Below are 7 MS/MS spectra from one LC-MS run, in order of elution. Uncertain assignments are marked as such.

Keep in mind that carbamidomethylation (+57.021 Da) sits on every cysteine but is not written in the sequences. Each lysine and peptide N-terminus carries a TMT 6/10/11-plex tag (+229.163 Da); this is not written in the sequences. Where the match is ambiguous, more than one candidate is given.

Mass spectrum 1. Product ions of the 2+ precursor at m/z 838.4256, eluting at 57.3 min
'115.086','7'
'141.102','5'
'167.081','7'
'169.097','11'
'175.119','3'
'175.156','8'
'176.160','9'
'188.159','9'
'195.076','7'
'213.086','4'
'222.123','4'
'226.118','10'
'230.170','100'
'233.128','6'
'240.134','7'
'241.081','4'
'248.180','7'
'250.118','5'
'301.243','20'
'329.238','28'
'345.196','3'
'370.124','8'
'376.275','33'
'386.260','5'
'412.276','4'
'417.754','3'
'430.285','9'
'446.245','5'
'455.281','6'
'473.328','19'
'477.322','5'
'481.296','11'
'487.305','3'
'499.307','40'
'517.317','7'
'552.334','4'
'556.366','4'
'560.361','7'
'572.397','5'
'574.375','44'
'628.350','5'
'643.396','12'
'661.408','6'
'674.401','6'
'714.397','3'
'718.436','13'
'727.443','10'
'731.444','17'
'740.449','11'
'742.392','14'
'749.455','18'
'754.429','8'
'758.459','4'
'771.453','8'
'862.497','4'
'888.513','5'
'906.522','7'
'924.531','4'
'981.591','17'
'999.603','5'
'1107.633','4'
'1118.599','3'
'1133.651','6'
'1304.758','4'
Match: VTS(+79.97)PLQS(+79.97)PTK
Chance of being right: 98%
Protein match: Pleckstrin homology domain-containing family A member 7 (PLEKHA7, Q6IQ23)
Ions assigned:
'115.086','7' <?>
'141.102','5' <?>
'167.081','7' <?>
'169.097','11' <?>
'175.119','3' <?>
'175.156','8' <?>
'176.160','9' <?>
'188.159','9' <?>
'195.076','7' <?>
'213.086','4' <?>
'222.123','4' <?>
'226.118','10' <?>
'230.170','100' <tag ion>
'233.128','6' <?>
'240.134','7' <?>
'241.081','4' <?>
'248.180','7' <?>
'250.118','5' <?>
'301.243','20' <a1>
'329.238','28' <b1>
'345.196','3' <?>
'370.124','8' <?>
'376.275','33' <y1>
'386.260','5' <?>
'412.276','4' <b2-18>
'417.754','3' <?>
'430.285','9' <b2>
'446.245','5' <?>
'455.281','6' <?>
'473.328','19' <?>
'477.322','5' <y2>
'481.296','11' <?>
'487.305','3' <?>
'499.307','40' <b3-98>
'517.317','7' <?>
'552.334','4' <?>
'556.366','4' <y3-18>
'560.361','7' <?>
'572.397','5' <?>
'574.375','44' <y3>
'628.350','5' <?>
'643.396','12' <y4-98>
'661.408','6' <?>
'674.401','6' <?>
'714.397','3' <?>
'718.436','13' <?>
'727.443','10' <?>
'731.444','17' <?>
'740.449','11' <?>
'742.392','14' <?>
'749.455','18' <?>
'754.429','8' <?>
'758.459','4' <?>
'771.453','8' <y5-98>
'862.497','4' <?>
'888.513','5' <?>
'906.522','7' <?>
'924.531','4' <?>
'981.591','17' <y7-98>
'999.603','5' <?>
'1107.633','4' <?>
'1118.599','3' <?>
'1133.651','6' <?>
'1304.758','4' <?>

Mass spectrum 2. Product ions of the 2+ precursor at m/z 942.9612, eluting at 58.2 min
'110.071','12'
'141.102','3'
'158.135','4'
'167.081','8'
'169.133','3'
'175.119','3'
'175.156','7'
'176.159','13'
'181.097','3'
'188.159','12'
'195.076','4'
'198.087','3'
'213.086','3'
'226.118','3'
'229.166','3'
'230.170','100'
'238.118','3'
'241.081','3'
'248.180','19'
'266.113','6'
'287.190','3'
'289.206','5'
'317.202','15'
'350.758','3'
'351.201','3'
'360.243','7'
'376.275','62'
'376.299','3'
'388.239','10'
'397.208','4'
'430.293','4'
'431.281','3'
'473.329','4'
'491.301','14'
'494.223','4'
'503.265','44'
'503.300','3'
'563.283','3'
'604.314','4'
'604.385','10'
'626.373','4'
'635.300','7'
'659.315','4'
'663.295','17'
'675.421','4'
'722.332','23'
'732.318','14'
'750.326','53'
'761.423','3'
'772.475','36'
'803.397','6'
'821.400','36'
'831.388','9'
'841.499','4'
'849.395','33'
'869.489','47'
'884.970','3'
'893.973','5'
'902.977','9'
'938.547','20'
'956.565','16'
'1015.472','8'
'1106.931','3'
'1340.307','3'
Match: SADCSVPS(+79.97)PALDK
Chance of being right: 99%
Protein match: Protein CBFA2T2 (CBFA2T2, O43439)
Ions assigned:
'110.071','12' <?>
'141.102','3' <?>
'158.135','4' <?>
'167.081','8' <?>
'169.133','3' <?>
'175.119','3' <?>
'175.156','7' <?>
'176.159','13' <?>
'181.097','3' <?>
'188.159','12' <?>
'195.076','4' <?>
'198.087','3' <?>
'213.086','3' <?>
'226.118','3' <?>
'229.166','3' <?>
'230.170','100' <tag ion>
'238.118','3' <?>
'241.081','3' <?>
'248.180','19' <?>
'266.113','6' <?>
'287.190','3' <?>
'289.206','5' <a1>
'317.202','15' <b1>
'350.758','3' <?>
'351.201','3' <?>
'360.243','7' <a2>
'376.275','62' <y1>
'376.299','3' <?>
'388.239','10' <b2>
'397.208','4' <PALD internal>
'430.293','4' <?>
'431.281','3' <?>
'473.329','4' <?>
'491.301','14' <y2>
'494.223','4' <?>
'503.265','44' <b3>
'503.300','3' <?>
'563.283','3' <?>
'604.314','4' <?>
'604.385','10' <y3>
'626.373','4' <?>
'635.300','7' <a4>
'659.315','4' <?>
'663.295','17' <b4>
'675.421','4' <y4>
'722.332','23' <a5>
'732.318','14' <b5-18>
'750.326','53' <b5>
'761.423','3' <?>
'772.475','36' <y5>
'803.397','6' <?>
'821.400','36' <a6>
'831.388','9' <b6-18>
'841.499','4' <y6-98>
'849.395','33' <b6>
'869.489','47' <?>
'884.970','3' <?>
'893.973','5' <precursor-98(2+)>
'902.977','9' <?>
'938.547','20' <y7-98>
'956.565','16' <?>
'1015.472','8' <b8-98>
'1106.931','3' <?>
'1340.307','3' <?>

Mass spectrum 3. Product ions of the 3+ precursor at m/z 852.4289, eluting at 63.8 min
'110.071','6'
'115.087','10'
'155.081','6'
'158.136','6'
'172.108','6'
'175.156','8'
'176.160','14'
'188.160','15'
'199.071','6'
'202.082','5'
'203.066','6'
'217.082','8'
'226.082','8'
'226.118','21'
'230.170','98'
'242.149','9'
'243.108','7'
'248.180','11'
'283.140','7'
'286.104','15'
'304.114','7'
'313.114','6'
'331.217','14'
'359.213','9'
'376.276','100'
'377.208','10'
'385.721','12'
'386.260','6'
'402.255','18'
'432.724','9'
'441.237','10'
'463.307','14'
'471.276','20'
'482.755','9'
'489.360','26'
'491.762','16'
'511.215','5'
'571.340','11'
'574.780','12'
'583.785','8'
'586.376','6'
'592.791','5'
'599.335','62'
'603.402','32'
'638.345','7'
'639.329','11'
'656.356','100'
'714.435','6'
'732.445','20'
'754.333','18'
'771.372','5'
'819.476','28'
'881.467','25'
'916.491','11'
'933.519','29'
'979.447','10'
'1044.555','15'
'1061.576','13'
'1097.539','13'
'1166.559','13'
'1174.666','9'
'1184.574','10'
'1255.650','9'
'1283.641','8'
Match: TAS(+79.97)QGPQTDSVIQNSENIK
Chance of being right: 99%
Protein match: Rho guanine nucleotide exchange factor 12 (ARHGEF12, Q9NZN5)
Ions assigned:
'110.071','6' <?>
'115.087','10' <?>
'155.081','6' <GP internal>
'158.136','6' <?>
'172.108','6' <?>
'175.156','8' <?>
'176.160','14' <?>
'188.160','15' <?>
'199.071','6' <TD-18 internal>
'202.082','5' <NS internal>
'203.066','6' <DS internal>
'217.082','8' <TD internal>
'226.082','8' <?>
'226.118','21' <PQ internal>
'230.170','98' <tag ion>
'242.149','9' <IQ internal>
'243.108','7' <QN internal>
'248.180','11' <?>
'283.140','7' <QGP internal>
'286.104','15' <TDS-18 internal>
'304.114','7' <TDS internal>
'313.114','6' <?>
'331.217','14' <b1>
'359.213','9' <?>
'376.276','100' <y1>
'377.208','10' <?>
'385.721','12' <?>
'386.260','6' <?>
'402.255','18' <b2>
'432.724','9' <?>
'441.237','10' <?>
'463.307','14' <?>
'471.276','20' <b3-98>
'482.755','9' <?>
'489.360','26' <y2>
'491.762','16' <?>
'511.215','5' <?>
'571.340','11' <?>
'574.780','12' <?>
'583.785','8' <?>
'586.376','6' <y3-17>
'592.791','5' <?>
'599.335','62' <b4-98>
'603.402','32' <y3>
'638.345','7' <?>
'639.329','11' <?>
'656.356','100' <b5-98>
'714.435','6' <y4-18>
'732.445','20' <y4>
'754.333','18' <b5>
'771.372','5' <?>
'819.476','28' <y5>
'881.467','25' <b7-98>
'916.491','11' <y6-17>
'933.519','29' <y6>
'979.447','10' <b7>
'1044.555','15' <y7-17>
'1061.576','13' <y7>
'1097.539','13' <b9-98>
'1166.559','13' <?>
'1174.666','9' <y8>
'1184.574','10' <b10-98>
'1255.650','9' <?>
'1283.641','8' <b11-98>

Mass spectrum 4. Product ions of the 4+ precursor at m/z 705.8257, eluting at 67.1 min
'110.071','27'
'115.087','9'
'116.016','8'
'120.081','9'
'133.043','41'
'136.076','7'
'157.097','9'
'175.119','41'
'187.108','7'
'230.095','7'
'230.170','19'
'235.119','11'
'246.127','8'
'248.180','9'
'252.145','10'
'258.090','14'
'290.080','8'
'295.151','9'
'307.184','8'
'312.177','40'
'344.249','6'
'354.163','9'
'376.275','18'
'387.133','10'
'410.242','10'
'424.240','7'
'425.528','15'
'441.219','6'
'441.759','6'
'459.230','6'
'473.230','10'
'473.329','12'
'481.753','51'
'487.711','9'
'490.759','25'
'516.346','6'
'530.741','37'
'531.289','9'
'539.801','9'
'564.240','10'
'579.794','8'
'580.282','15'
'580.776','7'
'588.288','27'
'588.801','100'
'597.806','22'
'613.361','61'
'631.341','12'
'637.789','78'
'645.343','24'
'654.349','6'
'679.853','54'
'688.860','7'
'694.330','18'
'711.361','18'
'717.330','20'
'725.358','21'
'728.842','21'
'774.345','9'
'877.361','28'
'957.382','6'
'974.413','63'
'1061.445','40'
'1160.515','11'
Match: RSAS(+79.97)PHDVDLCLVSPCEFEHR
Chance of being right: 85%
Could also be: RS(+79.97)ASPHDVDLCLVSPCEFEHR (prob. 15%)
Protein match: Microtubule-associated protein 1S (MAP1S, Q66K74)
Ions assigned (top candidate):
'110.071','27' <Imm-H>
'115.087','9' <?>
'116.016','8' <?>
'120.081','9' <Imm-F>
'133.043','41' <Imm-C(cam)>
'136.076','7' <?>
'157.097','9' <?>
'175.119','41' <y1>
'187.108','7' <VS internal>
'230.095','7' <PC-28 internal>
'230.170','19' <tag ion>
'235.119','11' <PH internal>
'246.127','8' <?>
'248.180','9' <?>
'252.145','10' <?>
'258.090','14' <PC internal>
'290.080','8' <CE internal>
'295.151','9' <y2-17>
'307.184','8' <b4-98(2+)>
'312.177','40' <y2>
'344.249','6' <?>
'354.163','9' <b7(3+)>
'376.275','18' <?>
'387.133','10' <PCE internal>
'410.242','10' <?>
'424.240','7' <b6-98(2+)>
'425.528','15' <b9(3+)>
'441.219','6' <y3>
'441.759','6' <?>
'459.230','6' <?>
'473.230','10' <b6(2+)>
'473.329','12' <?>
'481.753','51' <b7-98(2+)>
'487.711','9' <y7(2+)>
'490.759','25' <?>
'516.346','6' <a3>
'530.741','37' <b7(2+)>
'531.289','9' <b8-98(2+)>
'539.801','9' <?>
'564.240','10' <PHDVD internal>
'579.794','8' <?>
'580.282','15' <?>
'580.776','7' <?>
'588.288','27' <y4>
'588.801','100' <b9-98(2+)>
'597.806','22' <?>
'613.361','61' <b4-98>
'631.341','12' <?>
'637.789','78' <b9(2+)>
'645.343','24' <b10-98(2+)>
'654.349','6' <?>
'679.853','54' <?>
'688.860','7' <?>
'694.330','18' <b10(2+)>
'711.361','18' <?>
'717.330','20' <y5>
'725.358','21' <b11-98(2+)>
'728.842','21' <?>
'774.345','9' <b11(2+)>
'877.361','28' <y6>
'957.382','6' <y7-17>
'974.413','63' <y7>
'1061.445','40' <y8>
'1160.515','11' <y9>

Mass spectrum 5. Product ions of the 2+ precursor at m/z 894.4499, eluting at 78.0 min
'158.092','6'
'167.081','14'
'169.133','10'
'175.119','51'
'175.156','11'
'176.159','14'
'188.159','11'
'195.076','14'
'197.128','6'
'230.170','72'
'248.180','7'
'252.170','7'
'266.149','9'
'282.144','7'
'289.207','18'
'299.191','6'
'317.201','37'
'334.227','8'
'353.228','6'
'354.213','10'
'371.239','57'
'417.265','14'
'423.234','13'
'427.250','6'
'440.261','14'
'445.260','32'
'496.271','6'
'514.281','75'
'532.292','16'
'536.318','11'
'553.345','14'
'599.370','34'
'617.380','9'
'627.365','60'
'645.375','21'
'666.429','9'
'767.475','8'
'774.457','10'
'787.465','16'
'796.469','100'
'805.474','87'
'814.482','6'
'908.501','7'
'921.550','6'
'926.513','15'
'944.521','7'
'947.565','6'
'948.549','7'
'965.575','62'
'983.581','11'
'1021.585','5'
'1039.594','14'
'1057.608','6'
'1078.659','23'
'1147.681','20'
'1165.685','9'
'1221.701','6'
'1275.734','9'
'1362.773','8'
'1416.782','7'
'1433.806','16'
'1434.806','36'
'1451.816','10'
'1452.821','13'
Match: SQS(+79.97)LPTTLLS(+79.97)PVR
Chance of being right: 80%
Could also be: SQSLPT(+79.97)TLLS(+79.97)PVR (prob. 20%)
Protein match: Protein ITPRID2 (ITPRID2, P28290)
Ions assigned (top candidate):
'158.092','6' <y1-17>
'167.081','14' <?>
'169.133','10' <PV-28 internal>
'175.119','51' <y1>
'175.156','11' <?>
'176.159','14' <?>
'188.159','11' <?>
'195.076','14' <?>
'197.128','6' <PV internal>
'230.170','72' <tag ion>
'248.180','7' <?>
'252.170','7' <?>
'266.149','9' <?>
'282.144','7' <?>
'289.207','18' <a1>
'299.191','6' <?>
'317.201','37' <b1>
'334.227','8' <?>
'353.228','6' <y3-18>
'354.213','10' <y3-17>
'371.239','57' <y3>
'417.265','14' <a2>
'423.234','13' <?>
'427.250','6' <b2-18>
'440.261','14' <y4-98>
'445.260','32' <b2>
'496.271','6' <?>
'514.281','75' <b3-98>
'532.292','16' <?>
'536.318','11' <?>
'553.345','14' <y5-98>
'599.370','34' <?>
'617.380','9' <?>
'627.365','60' <b4-98>
'645.375','21' <?>
'666.429','9' <y6-98>
'767.475','8' <y7-98>
'774.457','10' <?>
'787.465','16' <?>
'796.469','100' <?>
'805.474','87' <?>
'814.482','6' <?>
'908.501','7' <?>
'921.550','6' <?>
'926.513','15' <b7-98>
'944.521','7' <?>
'947.565','6' <?>
'948.549','7' <?>
'965.575','62' <y9-98>
'983.581','11' <?>
'1021.585','5' <?>
'1039.594','14' <b8-98>
'1057.608','6' <?>
'1078.659','23' <y10-98>
'1147.681','20' <?>
'1165.685','9' <?>
'1221.701','6' <?>
'1275.734','9' <?>
'1362.773','8' <?>
'1416.782','7' <?>
'1433.806','16' <?>
'1434.806','36' <?>
'1451.816','10' <?>
'1452.821','13' <?>

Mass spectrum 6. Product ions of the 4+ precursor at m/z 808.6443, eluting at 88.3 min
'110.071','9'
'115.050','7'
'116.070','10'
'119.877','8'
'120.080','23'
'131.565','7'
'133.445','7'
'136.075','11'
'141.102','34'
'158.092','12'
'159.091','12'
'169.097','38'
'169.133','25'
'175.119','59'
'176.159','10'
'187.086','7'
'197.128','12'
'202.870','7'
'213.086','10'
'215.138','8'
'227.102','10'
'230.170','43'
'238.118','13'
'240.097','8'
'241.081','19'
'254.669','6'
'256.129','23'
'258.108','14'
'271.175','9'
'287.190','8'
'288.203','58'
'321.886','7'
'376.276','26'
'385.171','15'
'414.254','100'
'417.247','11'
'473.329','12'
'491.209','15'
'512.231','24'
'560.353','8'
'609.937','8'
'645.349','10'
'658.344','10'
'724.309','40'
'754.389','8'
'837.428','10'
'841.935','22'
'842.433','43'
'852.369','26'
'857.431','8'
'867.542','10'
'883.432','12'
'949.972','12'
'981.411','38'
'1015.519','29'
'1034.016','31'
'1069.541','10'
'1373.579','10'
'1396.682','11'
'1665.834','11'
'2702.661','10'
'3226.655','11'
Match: TT(+79.97)PDQELAPASEPVWERPWSVEEIR
Chance of being right: 90%
Could also be: T(+79.97)TPDQELAPASEPVWERPWSVEEIR (prob. 10%)
Protein match: WASH complex subunit 2A (WASHC2A, Q641Q2)
Ions assigned (top candidate):
'110.071','9' <?>
'115.050','7' <?>
'116.070','10' <?>
'119.877','8' <?>
'120.080','23' <?>
'131.565','7' <?>
'133.445','7' <?>
'136.075','11' <?>
'141.102','34' <AP-28 internal>
'158.092','12' <y1-17>
'159.091','12' <Imm-W>
'169.097','38' <AP internal>
'169.133','25' <PV-28 internal>
'175.119','59' <y1>
'176.159','10' <?>
'187.086','7' <?>
'197.128','12' <PV internal>
'202.870','7' <?>
'213.086','10' <PD internal>
'215.138','8' <?>
'227.102','10' <EP internal>
'230.170','43' <tag ion>
'238.118','13' <PAS-18 internal>
'240.097','8' <QE-18 internal>
'241.081','19' <?>
'254.669','6' <?>
'256.129','23' <PAS internal>
'258.108','14' <QE internal>
'271.175','9' <y2-17>
'287.190','8' <?>
'288.203','58' <y2>
'321.886','7' <?>
'376.276','26' <?>
'385.171','15' <PASE internal>
'414.254','100' <b2-98>
'417.247','11' <y3>
'473.329','12' <?>
'491.209','15' <?>
'512.231','24' <b2>
'560.353','8' <?>
'609.937','8' <?>
'645.349','10' <?>
'658.344','10' <?>
'724.309','40' <b4>
'754.389','8' <b5-98>
'837.428','10' <?>
'841.935','22' <y13(2+)>
'842.433','43' <y13(2+) isotope>
'852.369','26' <b5>
'857.431','8' <?>
'867.542','10' <?>
'883.432','12' <b6-98>
'949.972','12' <y15(2+)>
'981.411','38' <b6>
'1015.519','29' <y8>
'1034.016','31' <y17(2+)>
'1069.541','10' <y18(2+)>
'1373.579','10' <?>
'1396.682','11' <?>
'1665.834','11' <y13-17>
'2702.661','10' <?>
'3226.655','11' <?>

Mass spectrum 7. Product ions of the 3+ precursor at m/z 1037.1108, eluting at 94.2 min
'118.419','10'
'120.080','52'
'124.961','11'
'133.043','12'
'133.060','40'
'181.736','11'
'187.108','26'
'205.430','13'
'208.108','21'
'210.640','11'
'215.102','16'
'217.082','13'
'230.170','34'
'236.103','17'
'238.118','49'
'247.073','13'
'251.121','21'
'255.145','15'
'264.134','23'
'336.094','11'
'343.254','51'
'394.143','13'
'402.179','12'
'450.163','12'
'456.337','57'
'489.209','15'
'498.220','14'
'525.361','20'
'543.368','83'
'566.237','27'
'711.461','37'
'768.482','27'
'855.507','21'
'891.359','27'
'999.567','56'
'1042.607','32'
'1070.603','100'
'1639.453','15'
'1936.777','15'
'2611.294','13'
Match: LLSPAGSSGAPAS(+79.97)PACSS(+79.97)PPSSEFMDVN
Chance of being right: 35%
Could also be: LLSPAGSSGAPAS(+79.97)PACSSPPSS(+79.97)EFMDVN (prob. 15%); LLSPAGSSGAPAS(+79.97)PACSSPPS(+79.97)SEFMDVN (prob. 15%); LLSPAGSSGAPASPACSS(+79.97)PPSS(+79.97)EFMDVN (prob. 5%)
Ions assigned (top candidate):
'118.419','10' <?>
'120.080','52' <Imm-F>
'124.961','11' <?>
'133.043','12' <Imm-C(cam)>
'133.060','40' <y1>
'181.736','11' <?>
'187.108','26' <?>
'205.430','13' <?>
'208.108','21' <?>
'210.640','11' <?>
'215.102','16' <y2-17>
'217.082','13' <SE internal>
'230.170','34' <tag ion>
'236.103','17' <?>
'238.118','49' <?>
'247.073','13' <MD internal>
'251.121','21' <?>
'255.145','15' <?>
'264.134','23' <?>
'336.094','11' <PAS(+79.97) internal>
'343.254','51' <b1>
'394.143','13' <FMD internal>
'402.179','12' <?>
'450.163','12' <?>
'456.337','57' <b2>
'489.209','15' <?>
'498.220','14' <PPSSE internal>
'525.361','20' <b3-18>
'543.368','83' <b3>
'566.237','27' <?>
'711.461','37' <b5>
'768.482','27' <b6>
'855.507','21' <b7>
'891.359','27' <?>
'999.567','56' <b9>
'1042.607','32' <a10>
'1070.603','100' <b10>
'1639.453','15' <?>
'1936.777','15' <?>
'2611.294','13' <?>

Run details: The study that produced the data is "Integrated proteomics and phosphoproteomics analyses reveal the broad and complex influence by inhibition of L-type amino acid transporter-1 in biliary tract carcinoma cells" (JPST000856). The analysed material came from Homo sapiens. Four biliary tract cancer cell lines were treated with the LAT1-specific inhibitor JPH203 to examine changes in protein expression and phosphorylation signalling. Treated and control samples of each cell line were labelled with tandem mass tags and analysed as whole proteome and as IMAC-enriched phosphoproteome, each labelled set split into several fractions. Experimental condition: strain: KKU-213; material: biliary tract cancer cells; extract: IMAC phosphopeptide enrichment. Protease: trypsin. The mass spectrometer used for acquisition was Q Exactive.